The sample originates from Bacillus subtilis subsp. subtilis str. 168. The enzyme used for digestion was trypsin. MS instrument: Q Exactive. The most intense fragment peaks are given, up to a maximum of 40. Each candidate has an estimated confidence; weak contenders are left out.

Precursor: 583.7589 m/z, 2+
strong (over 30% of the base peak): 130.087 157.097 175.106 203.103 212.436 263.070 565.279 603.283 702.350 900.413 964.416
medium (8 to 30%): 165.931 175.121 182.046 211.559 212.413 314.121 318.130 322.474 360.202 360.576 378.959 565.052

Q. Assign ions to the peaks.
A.
ion	m/z
y5	603.28
y6	702.35
y8	964.42
internal DM(ox)	263.07
a2	175.11
b2	203.10
b3	318.13
y1	175.12
y3	360.20

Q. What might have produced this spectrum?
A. TTDM(ox)VNEGQR
Estimated probability: 0.99

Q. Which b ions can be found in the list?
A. b2 and b3.

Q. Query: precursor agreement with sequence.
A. Calculated m/z: 583.7590; error: -0.1 ppm.

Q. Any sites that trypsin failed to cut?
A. There are none.

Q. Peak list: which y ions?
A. y1, y3, y5, y6 and y8.